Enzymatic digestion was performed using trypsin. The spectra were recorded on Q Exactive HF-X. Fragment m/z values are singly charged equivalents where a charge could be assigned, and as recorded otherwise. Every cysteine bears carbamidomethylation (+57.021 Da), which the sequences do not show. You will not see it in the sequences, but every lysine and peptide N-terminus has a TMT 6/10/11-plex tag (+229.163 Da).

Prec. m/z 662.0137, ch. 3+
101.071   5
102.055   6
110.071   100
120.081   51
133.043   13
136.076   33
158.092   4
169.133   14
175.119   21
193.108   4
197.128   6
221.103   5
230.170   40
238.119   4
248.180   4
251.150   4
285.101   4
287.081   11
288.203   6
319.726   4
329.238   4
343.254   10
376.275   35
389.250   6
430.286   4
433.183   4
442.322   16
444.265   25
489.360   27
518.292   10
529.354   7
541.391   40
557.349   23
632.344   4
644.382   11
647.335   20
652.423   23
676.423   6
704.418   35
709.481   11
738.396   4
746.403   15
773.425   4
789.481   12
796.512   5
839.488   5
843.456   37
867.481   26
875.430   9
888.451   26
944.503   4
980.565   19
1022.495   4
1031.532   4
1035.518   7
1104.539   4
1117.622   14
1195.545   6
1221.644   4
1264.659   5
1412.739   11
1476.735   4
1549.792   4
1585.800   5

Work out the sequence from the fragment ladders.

Precursor m/z = 662.0137, charge = 3+, neutral mass = 1983.019 Da.

y ions: C-terminus first, starting mass water plus a proton (19.018):
y1 376.275: +357.257 = K(+229.16)
y2 489.360: +113.085 = L/I
y3 652.423: +163.063 = Y
y4 789.481: +137.058 = H
Remaining mass between the last y ion and MH+: 1194.55 = a stretch of undetermined residues

b series from the N-terminal end, starting value H+ (1.007):
b1 343.254: +342.247 = L/I with the terminal +229.16
b2 430.286: +87.032 = S
b3 529.354: +99.068 = V
b4 644.382: +115.028 = D
b5 773.425: +129.043 = E
b6 888.451: +115.026 = D
b7 1035.518: +147.067 = F
b8 1195.545: +160.027 = C(+57.02)

matched_peptide = LSVDEDFCHYLK; calculated_mass = 1983.018 Da. These steps cannot tell L from I.

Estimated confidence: near certain
Annotated peaks: 102.055 is imm E, 110.071 is imm H, 120.081 is imm F, 133.043 is imm C(cam), 136.076 is imm Y, 230.170 is whole tag, 343.254 is b1, 376.275 is y1, 430.286 is b2, 489.360 is y2, 529.354 is b3, 644.382 is b4, 652.423 is y3, 773.425 is b5, 789.481 is y4, 888.451 is b6, 1035.518 is b7, 1195.545 is b8